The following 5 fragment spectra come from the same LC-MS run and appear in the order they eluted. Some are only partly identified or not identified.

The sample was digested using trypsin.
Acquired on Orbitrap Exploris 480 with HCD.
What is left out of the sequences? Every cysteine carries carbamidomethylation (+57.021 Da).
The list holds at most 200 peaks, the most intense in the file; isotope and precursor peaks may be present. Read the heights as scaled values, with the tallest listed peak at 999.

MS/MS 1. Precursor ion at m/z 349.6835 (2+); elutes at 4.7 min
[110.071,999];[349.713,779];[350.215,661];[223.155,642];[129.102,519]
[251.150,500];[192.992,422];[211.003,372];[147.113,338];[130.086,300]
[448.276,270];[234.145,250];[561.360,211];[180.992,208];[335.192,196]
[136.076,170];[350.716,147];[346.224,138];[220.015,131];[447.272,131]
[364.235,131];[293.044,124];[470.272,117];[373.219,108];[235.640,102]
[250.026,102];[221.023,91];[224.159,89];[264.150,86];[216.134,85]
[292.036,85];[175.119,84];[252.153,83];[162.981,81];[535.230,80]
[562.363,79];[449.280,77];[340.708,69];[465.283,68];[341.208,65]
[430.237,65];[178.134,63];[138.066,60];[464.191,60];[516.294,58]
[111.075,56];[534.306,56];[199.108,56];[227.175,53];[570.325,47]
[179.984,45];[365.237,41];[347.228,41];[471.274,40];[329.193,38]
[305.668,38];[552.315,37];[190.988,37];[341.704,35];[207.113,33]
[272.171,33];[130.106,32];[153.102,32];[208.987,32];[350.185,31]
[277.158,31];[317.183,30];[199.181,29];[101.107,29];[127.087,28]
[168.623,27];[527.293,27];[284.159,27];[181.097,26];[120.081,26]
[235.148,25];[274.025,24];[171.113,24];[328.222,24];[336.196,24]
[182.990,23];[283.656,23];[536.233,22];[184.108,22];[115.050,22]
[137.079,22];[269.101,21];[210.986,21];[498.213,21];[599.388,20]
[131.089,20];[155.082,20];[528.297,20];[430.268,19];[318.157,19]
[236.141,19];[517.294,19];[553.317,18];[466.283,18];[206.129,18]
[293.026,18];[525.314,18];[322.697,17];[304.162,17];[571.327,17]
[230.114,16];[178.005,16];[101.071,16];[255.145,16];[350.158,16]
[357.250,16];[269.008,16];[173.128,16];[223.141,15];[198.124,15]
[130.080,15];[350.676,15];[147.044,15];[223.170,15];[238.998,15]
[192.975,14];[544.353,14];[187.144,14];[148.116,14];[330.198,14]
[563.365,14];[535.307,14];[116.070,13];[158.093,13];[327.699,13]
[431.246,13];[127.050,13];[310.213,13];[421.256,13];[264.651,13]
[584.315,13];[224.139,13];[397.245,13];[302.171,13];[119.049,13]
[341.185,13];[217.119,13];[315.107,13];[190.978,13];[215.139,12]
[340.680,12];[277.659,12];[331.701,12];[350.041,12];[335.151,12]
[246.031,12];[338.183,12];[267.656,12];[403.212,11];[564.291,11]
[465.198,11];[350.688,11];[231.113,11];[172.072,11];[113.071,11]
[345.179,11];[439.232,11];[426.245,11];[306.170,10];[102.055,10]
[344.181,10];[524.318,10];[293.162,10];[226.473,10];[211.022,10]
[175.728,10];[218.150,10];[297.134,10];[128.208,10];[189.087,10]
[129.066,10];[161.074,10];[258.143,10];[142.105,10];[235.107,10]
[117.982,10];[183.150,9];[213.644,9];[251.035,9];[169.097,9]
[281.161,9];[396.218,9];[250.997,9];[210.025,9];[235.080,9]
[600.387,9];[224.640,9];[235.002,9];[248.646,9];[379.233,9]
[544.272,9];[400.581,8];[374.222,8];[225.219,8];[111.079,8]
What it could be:
  GGGPTGPR (highly likely, 90%)
Theoretical neutral mass: 697.3507 Da
Order not shown by the fragments: none
Ion assignments:
115.050 → b2+
158.093 → y1-NH3+
172.072 → b3+
175.119 → y1+
207.113 → y4-NH3++
255.145 → y2-NH3+
264.150 → y5++
264.651 → y5++ isotope
272.171 → y2+
283.656 → y6-H2O++
329.193 → y3+
330.198 → y3+ isotope
340.680 → precursor-H2O++
430.237 → y4+
527.293 → y5+
528.297 → y5+ isotope
584.315 → y6+

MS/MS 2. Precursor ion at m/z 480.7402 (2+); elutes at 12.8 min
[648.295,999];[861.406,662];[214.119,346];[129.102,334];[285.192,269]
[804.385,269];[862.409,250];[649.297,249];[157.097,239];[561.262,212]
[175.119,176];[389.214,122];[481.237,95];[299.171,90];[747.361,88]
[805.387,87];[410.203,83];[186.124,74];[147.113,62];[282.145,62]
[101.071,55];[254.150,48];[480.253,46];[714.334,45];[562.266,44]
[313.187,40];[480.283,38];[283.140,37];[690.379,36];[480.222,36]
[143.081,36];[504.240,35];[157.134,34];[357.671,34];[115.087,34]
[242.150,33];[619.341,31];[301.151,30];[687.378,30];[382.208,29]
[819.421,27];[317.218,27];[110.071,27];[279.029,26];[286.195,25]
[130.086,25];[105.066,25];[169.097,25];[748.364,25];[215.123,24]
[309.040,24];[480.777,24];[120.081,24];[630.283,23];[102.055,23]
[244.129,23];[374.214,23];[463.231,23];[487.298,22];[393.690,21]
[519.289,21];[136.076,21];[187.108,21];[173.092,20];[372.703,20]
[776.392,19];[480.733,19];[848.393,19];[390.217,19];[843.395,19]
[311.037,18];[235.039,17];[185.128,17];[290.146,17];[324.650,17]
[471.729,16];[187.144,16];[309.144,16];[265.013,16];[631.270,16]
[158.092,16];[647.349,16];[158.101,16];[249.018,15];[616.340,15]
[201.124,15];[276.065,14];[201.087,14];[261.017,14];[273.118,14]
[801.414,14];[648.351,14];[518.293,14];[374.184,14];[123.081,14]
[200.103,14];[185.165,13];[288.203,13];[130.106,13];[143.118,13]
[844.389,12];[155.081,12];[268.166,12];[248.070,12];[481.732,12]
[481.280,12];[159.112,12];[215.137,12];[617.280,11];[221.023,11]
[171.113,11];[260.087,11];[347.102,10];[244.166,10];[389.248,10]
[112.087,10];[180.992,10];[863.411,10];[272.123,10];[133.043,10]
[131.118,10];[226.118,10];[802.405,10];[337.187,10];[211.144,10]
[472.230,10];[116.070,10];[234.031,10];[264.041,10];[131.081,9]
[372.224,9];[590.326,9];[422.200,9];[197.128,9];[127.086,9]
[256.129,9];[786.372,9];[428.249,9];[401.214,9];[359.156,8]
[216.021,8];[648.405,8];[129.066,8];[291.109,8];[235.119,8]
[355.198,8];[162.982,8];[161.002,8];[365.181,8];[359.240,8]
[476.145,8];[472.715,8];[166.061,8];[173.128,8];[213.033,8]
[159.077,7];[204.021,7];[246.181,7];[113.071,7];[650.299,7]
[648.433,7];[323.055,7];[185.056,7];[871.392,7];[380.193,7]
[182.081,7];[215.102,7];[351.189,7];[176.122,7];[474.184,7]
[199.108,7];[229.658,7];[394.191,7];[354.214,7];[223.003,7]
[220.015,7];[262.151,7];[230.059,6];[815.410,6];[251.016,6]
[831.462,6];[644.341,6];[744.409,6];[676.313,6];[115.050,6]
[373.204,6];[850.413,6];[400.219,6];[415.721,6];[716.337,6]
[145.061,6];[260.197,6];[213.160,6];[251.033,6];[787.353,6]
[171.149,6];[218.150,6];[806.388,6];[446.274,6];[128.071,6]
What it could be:
  VGGVSGDVDR (almost certain, 99%)
Theoretical neutral mass: 959.4672 Da
Order not shown by the fragments: none
Ion assignments:
112.087 → Imm-R-NH3
115.050 → internal GG
129.102 → a2+
130.106 → a2+ isotope
145.061 → internal SG
157.097 → b2+
158.092 → y1-NH3+
158.101 → b2+ isotope
159.112 → internal VS-CO
169.097 → internal VS-H2O
175.119 → y1+
176.122 → y1+ isotope
186.124 → a3+
187.108 → internal VS
214.119 → b3+
215.102 → internal DV
215.123 → b3+ isotope
226.118 → internal GVS-H2O
244.129 → internal GVS
260.087 → internal SGD
272.123 → internal GDV
273.118 → y2-NH3+
285.192 → a4+
286.195 → a4+ isotope
290.146 → y2+
301.151 → internal GGVS
313.187 → b4+
324.650 → y6++
359.156 → internal VSGD
365.181 → y7-H2O++
372.224 → a5+
374.184 → y7++
382.208 → b5-H2O+
389.214 → y3+
390.217 → y3+ isotope
393.690 → y8-H2O++
394.191 → y8-H2O++ isotope
400.219 → b5+
422.200 → y9-H2O++
504.240 → y4+
561.262 → y5+
562.266 → y5+ isotope
630.283 → y6-H2O+
631.270 → y6-NH3+
648.295 → y6+
747.361 → y7+
748.364 → y7+ isotope
787.353 → y8-NH3+
804.385 → y8+
805.387 → y8+ isotope
806.388 → y8+ 2nd isotope
843.395 → y9-H2O+
861.406 → y9+
862.409 → y9+ isotope
863.411 → y9+ 2nd isotope

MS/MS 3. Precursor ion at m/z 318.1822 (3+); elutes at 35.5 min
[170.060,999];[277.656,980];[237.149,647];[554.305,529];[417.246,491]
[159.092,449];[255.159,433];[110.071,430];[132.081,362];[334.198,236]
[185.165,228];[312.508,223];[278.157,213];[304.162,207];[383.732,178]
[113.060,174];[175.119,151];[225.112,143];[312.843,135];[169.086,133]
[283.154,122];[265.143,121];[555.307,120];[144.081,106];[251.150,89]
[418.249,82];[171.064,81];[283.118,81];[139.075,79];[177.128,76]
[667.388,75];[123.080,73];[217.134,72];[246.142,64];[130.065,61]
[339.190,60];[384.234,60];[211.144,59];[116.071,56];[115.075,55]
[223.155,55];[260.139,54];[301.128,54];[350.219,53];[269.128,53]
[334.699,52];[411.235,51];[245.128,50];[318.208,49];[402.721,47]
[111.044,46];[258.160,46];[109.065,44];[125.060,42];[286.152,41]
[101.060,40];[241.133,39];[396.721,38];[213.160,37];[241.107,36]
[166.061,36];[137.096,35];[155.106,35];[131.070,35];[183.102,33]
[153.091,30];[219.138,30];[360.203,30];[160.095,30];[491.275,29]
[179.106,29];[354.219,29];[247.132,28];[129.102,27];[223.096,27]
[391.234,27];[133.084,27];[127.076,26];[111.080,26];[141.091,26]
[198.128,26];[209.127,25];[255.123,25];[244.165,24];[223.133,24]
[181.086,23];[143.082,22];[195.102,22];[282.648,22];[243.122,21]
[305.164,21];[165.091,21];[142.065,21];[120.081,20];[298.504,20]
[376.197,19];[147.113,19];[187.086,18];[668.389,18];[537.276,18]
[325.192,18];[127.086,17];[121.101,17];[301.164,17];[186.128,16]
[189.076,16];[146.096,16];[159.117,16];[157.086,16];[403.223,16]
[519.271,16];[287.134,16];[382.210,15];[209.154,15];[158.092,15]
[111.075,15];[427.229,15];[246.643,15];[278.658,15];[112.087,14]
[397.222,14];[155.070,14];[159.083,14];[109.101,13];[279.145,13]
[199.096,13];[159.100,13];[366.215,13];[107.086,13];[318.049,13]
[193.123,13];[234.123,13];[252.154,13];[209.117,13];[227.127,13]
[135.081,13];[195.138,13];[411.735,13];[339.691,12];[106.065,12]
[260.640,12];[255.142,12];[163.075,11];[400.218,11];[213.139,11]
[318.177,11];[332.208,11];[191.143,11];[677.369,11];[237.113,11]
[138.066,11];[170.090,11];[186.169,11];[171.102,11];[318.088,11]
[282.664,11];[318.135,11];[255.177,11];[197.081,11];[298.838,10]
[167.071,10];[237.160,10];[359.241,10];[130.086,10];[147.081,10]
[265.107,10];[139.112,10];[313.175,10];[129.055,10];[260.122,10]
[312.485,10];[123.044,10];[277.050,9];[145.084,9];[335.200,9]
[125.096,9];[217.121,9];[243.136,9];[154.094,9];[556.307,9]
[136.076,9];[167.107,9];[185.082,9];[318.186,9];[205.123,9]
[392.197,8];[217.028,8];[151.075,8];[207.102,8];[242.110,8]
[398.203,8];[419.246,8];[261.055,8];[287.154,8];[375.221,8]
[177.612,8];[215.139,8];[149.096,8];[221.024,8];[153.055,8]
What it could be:
  RELHELR (about even, 55%)
  RELHLER (less likely, 25%)
  something else (less likely, 20%)
Ion assignments for the first candidate:
110.071 → Imm-H
111.075 → Imm-H isotope
112.087 → Imm-R-NH3
158.092 → y1-NH3+
175.119 → y1+
209.127 → y3++
223.133 → y5+++
260.139 → b4-NH3++
260.640 → b4-NH3++ isotope
269.128 → b2-NH3+
277.656 → y4++
278.157 → y4++ isotope
278.658 → y4++ 2nd isotope
286.152 → b2+
287.154 → b2+ isotope
312.508 → precursor-NH3+++
312.843 → precursor-NH3+++ isotope
313.175 → precursor-NH3+++ 2nd isotope
325.192 → y5-H2O++
334.198 → y5++
334.699 → y5++ isotope
335.200 → y5++ 2nd isotope
382.210 → b3-NH3+
400.218 → y3-NH3+
417.246 → y3+
418.249 → y3+ isotope
519.271 → b4-NH3+
537.276 → y4-NH3+
554.305 → y4+
555.307 → y4+ isotope
556.307 → y4+ 2nd isotope
667.388 → y5+
668.389 → y5+ isotope

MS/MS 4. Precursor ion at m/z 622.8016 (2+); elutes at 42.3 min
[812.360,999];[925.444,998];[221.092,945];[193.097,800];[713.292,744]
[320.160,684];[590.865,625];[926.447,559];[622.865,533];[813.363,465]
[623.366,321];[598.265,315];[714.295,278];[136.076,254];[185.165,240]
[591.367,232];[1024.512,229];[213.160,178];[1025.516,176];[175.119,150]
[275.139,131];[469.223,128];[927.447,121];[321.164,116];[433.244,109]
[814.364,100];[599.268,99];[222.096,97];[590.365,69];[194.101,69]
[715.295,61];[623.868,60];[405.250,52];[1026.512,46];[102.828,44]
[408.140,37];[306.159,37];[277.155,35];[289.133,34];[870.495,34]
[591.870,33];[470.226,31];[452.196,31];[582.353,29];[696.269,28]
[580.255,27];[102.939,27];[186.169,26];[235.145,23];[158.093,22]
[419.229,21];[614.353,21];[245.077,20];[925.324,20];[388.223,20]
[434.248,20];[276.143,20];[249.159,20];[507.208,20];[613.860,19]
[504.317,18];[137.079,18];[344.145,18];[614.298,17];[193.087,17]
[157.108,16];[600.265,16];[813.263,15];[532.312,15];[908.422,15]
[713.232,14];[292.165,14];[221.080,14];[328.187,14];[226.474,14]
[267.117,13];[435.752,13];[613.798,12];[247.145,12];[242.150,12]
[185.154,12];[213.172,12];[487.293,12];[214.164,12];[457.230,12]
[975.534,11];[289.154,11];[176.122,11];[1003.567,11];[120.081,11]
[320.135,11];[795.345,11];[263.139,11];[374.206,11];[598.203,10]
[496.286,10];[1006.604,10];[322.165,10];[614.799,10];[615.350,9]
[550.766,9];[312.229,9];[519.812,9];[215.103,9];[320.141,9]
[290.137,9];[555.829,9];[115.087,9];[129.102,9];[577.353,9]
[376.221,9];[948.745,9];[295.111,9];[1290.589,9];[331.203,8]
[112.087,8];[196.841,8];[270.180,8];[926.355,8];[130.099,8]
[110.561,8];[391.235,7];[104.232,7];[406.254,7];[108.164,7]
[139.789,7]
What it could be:
  GYVLVDEYMR (almost certain, 99%)
Theoretical neutral mass: 1243.5907 Da
Order not shown by the fragments: G1-Y2
Ion assignments:
112.087 → Imm-R-NH3
136.076 → Imm-Y
137.079 → Imm-Y isotope
157.108 → y1-H2O+
158.093 → y1-NH3+
175.119 → y1+
176.122 → y1+ isotope
185.165 → internal VL-CO
186.169 → internal VL-CO isotope
193.097 → a2+
194.101 → a2+ isotope
213.160 → internal VL
214.164 → internal VL isotope
215.103 → internal VD
221.092 → b2+
222.096 → b2+ isotope
235.145 → internal YV-CO
245.077 → internal DE
263.139 → internal YV
267.117 → internal YM-CO
289.133 → y2-NH3+
290.137 → y2-NH3+ isotope
292.165 → a3+
295.111 → internal YM
306.159 → y2+
312.229 → internal VLV
320.160 → b3+
321.164 → b3+ isotope
322.165 → b3+ 2nd isotope
328.187 → internal LVD
344.145 → internal VDE
376.221 → internal YVL
405.250 → a4+
406.254 → a4+ isotope
408.140 → internal DEY
433.244 → b4+
434.248 → b4+ isotope
452.196 → y3-NH3+
457.230 → internal LVDE
469.223 → y3+
470.226 → y3+ isotope
504.317 → a5+
507.208 → internal VDEY
532.312 → b5+
580.255 → y4-H2O+
598.265 → y4+
599.268 → y4+ isotope
613.798 → precursor-H2O++
614.298 → precursor-H2O++ isotope
614.799 → precursor-H2O++ 2nd isotope
696.269 → y5-NH3+
713.292 → y5+
714.295 → y5+ isotope
715.295 → y5+ 2nd isotope
812.360 → y6+
813.363 → y6+ isotope
814.364 → y6+ 2nd isotope
908.422 → y7-NH3+
925.444 → y7+
926.447 → y7+ isotope
927.447 → y7+ 2nd isotope
1024.512 → y8+
1025.516 → y8+ isotope
1026.512 → y8+ 2nd isotope

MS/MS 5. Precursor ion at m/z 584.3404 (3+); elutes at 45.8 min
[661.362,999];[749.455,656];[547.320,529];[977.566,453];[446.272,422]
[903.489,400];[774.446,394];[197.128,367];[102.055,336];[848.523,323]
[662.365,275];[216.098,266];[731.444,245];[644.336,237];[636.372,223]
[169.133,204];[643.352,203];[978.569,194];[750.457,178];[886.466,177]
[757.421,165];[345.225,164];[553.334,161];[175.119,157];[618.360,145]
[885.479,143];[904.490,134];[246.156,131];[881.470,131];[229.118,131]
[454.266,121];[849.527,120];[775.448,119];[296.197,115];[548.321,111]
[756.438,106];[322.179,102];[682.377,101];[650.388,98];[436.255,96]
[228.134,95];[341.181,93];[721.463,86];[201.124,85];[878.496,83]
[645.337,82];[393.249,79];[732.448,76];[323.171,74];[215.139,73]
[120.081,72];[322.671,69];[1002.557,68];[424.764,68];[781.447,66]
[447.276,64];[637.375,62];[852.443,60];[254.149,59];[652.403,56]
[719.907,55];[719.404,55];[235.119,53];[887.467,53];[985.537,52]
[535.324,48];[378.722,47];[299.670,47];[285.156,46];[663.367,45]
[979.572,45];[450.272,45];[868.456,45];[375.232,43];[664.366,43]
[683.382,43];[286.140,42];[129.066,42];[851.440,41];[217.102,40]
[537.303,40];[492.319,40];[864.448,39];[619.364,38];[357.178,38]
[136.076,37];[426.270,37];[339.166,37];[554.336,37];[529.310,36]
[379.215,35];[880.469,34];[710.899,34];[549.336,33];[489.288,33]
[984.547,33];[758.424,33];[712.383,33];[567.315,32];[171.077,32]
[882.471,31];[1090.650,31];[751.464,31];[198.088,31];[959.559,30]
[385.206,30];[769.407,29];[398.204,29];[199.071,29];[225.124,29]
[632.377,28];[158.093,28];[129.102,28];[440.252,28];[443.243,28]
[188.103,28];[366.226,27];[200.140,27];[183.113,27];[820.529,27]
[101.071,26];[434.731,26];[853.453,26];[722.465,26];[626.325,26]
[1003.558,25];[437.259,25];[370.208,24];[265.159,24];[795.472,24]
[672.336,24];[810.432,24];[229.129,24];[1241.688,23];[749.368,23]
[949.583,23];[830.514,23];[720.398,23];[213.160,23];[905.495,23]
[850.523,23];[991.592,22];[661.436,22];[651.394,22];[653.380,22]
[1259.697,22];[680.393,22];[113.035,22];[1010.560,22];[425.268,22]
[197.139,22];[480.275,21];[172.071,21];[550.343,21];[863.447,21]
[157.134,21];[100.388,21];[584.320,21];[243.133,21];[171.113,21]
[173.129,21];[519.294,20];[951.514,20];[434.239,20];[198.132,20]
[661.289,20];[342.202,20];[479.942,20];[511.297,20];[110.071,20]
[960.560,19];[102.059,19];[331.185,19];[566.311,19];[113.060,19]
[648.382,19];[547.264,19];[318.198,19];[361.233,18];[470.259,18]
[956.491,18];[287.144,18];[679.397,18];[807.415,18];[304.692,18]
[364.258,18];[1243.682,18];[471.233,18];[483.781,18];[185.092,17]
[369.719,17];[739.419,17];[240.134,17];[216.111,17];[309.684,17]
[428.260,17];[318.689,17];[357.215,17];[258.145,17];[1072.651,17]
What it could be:
  VPVPVGSIVELNTTVAR (highly likely, 95%)
Theoretical neutral mass: 1749.9989 Da
Order not shown by the fragments: V1-P2
Ion assignments:
102.055 → Imm-E
158.093 → y1-NH3+
169.133 → a2+
171.113 → internal VA
173.129 → internal SI-CO
175.119 → y1+
183.113 → internal SI-H2O
188.103 → internal NT-CO
197.128 → b2+
198.088 → internal NT-H2O
198.132 → b2+ isotope
200.140 → internal LN-CO
201.124 → internal SI
213.160 → internal IV
215.139 → internal EL-CO
216.098 → internal NT
217.102 → internal NT isotope
225.124 → internal EL-H2O
228.134 → internal LN
229.118 → internal VE
229.129 → y2-NH3+
240.134 → internal GSI-H2O
243.133 → internal EL
246.156 → y2+
254.149 → internal PVG
258.145 → internal GSI
265.159 → y5-H2O++
296.197 → b3+
322.179 → y6-H2O++
322.671 → y6-NH3++
331.185 → y6++
339.166 → internal ELN-H2O
341.181 → internal PVGS
342.202 → internal IVE
345.225 → y3+
357.178 → internal ELN
357.215 → internal VGSI
378.722 → y7-H2O++
379.215 → y7-NH3++
393.249 → b4+
428.260 → y4-H2O+
443.243 → y8-H2O++
446.272 → y4+
447.276 → y4+ isotope
450.272 → internal PVPVG
454.266 → internal PVGSI
492.319 → b5+
529.310 → y5-H2O+
537.303 → internal PVPVGS
547.320 → y5+
548.321 → y5+ isotope
549.336 → b6+
550.343 → b6+ isotope
553.334 → internal PVGSIV
554.336 → internal PVGSIV isotope
618.360 → b7-H2O+
619.364 → b7-H2O+ isotope
636.372 → b7+
637.375 → b7+ isotope
643.352 → y6-H2O+
644.336 → y6-NH3+
645.337 → y6-NH3+ isotope
661.362 → y6+
662.365 → y6+ isotope
663.367 → y6+ 2nd isotope
719.404 → y14-H2O++
719.907 → y14-H2O++ isotope
721.463 → a8+
722.465 → a8+ isotope
731.444 → b8-H2O+
732.448 → b8-H2O+ isotope
749.455 → b8+
750.457 → b8+ isotope
751.464 → b8+ 2nd isotope
756.438 → y7-H2O+
757.421 → y7-NH3+
758.424 → y7-NH3+ isotope
774.446 → y7+
775.448 → y7+ isotope
820.529 → a9+
830.514 → b9-H2O+
848.523 → b9+
849.527 → b9+ isotope
850.523 → b9+ 2nd isotope
885.479 → y8-H2O+
886.466 → y8-NH3+
887.467 → y8-NH3+ isotope
903.489 → y8+
904.490 → y8+ isotope
905.495 → y8+ 2nd isotope
959.559 → b10-H2O+
960.560 → b10-H2O+ isotope
977.566 → b10+
978.569 → b10+ isotope
979.572 → b10+ 2nd isotope
984.547 → y9-H2O+
985.537 → y9-NH3+
1002.557 → y9+
1003.558 → y9+ isotope
1090.650 → b11+
1241.688 → y12-H2O+
1259.697 → y12+